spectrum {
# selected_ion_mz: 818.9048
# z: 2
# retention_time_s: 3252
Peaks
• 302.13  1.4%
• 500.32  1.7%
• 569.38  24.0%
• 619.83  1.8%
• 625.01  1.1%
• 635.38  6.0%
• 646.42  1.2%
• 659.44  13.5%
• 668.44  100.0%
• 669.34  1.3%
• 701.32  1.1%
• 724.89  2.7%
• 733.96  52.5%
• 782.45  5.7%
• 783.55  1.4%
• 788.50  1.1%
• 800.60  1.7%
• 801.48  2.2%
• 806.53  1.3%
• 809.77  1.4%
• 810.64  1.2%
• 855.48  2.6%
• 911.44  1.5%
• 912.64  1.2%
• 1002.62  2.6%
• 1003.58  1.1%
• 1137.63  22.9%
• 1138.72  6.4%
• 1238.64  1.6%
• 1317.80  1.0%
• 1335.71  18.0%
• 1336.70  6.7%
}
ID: AVMPTPEEFPYTVR
Confidence: secure, 99%
Monoisotopic mass: 1635.7967 Da; Precursor mass error: -1.0 ppm; Intensity explained: 92%; Residues whose order the peaks leave open: A1-V2, P4-T5, P6-E8, P10-R14
Ions assigned: 635.38 -> y_5 | 782.45 -> y_6 +F | 1137.63 -> y_9 +PEE | 1335.71 -> y_11 +PT | 668.44 -> y_11++ | 733.96 -> y_12++ +M | 500.32 -> b_5 | 855.48 -> b_8 +PEE | 1002.62 -> b_9 +F | 659.44 -> y_11-H2O++ | 724.89 -> y_12-H2O++ | 569.38 -> a_6 or y_9++ | 783.55 -> y_6 M+1 | 1003.58 -> b_9 M+1 | 1138.72 -> y_9 M+1 | 1336.70 -> y_11 M+1

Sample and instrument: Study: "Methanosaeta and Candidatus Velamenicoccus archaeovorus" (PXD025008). Conditions of this sample: run type: fraction series; organism: Methanosaeta and Candidatus Velamenicoccus archaeovorus (enrichment culture); material: cells; medium: methanogenic medium with limonene as carbon source; fraction: gel slice 01. Digestion: trypsin. Tandem mass spectra were obtained on LTQ Orbitrap Velos by means of CID fragmentation. Fragment tolerance: 0.5 m/z.